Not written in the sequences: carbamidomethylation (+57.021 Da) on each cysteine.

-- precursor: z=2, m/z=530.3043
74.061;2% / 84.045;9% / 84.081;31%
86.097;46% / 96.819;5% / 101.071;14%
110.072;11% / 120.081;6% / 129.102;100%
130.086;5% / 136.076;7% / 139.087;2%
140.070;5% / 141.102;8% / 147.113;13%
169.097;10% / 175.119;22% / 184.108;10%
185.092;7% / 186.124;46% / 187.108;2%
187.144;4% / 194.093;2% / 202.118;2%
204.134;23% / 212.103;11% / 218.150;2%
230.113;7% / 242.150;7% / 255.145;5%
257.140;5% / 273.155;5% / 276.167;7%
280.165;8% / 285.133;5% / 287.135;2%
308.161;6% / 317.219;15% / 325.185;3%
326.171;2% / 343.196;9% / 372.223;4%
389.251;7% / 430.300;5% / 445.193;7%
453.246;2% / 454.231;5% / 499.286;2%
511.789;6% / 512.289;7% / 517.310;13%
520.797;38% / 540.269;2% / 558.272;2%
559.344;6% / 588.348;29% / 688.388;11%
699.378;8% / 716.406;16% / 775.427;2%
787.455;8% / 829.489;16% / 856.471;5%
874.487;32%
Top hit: GKSVEEILGK
Confidence: 99%
Calculated monoisotopic mass: 1058.5972 Da; Error: -2.9 ppm; Intensity explained: 53%; Bond coverage: 8 of 9; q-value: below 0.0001; Protein match: Small ribosomal subunit protein uS5 (rpsE, P0A7W3); Species: Escherichia coli; Neutral mass: 1058.594 Da; Residues the ladder does not order: G1-K2
Annotated peaks:
74.061;2% none / 84.045;9% imm(E-H2O) / 84.081;31% imm(K-NH3)
86.097;46% imm(L/I) / 96.819;5% none / 101.071;14% none
110.072;11% none / 120.081;6% none / 129.102;100% y1-H2O
130.086;5% y1-NH3 / 136.076;7% none / 139.087;2% none
140.070;5% none / 141.102;8% none / 147.113;13% y1
169.097;10% b2-NH3 / 175.119;22% none / 184.108;10% none
185.092;7% none / 186.124;46% b2 / 187.108;2% y2-NH3
187.144;4% none / 194.093;2% none / 202.118;2% none
204.134;23% y2 / 212.103;11% none / 218.150;2% none
230.113;7% none / 242.150;7% none / 255.145;5% b3-H2O
257.140;5% none / 273.155;5% b3 / 276.167;7% none
280.165;8% none / 285.133;5% none / 287.135;2% none
308.161;6% none / 317.219;15% y3 / 325.185;3% none
326.171;2% none / 343.196;9% none / 372.223;4% b4
389.251;7% none / 430.300;5% y4 / 445.193;7% internal SVEE
453.246;2% none / 454.231;5% none / 499.286;2% none
511.789;6% none / 512.289;7% none / 517.310;13% none
520.797;38% none / 540.269;2% none / 558.272;2% none
559.344;6% y5 / 588.348;29% none / 688.388;11% y6
699.378;8% none / 716.406;16% none / 775.427;2% none
787.455;8% y7 / 829.489;16% none / 856.471;5% b8
874.487;32% y8

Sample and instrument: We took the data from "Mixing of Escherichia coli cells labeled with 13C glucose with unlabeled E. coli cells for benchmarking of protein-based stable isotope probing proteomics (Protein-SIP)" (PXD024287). Sample organism: Escherichia coli. The protease here was trypsin. Fragment spectra were generated by HCD and measured on Q Exactive Plus.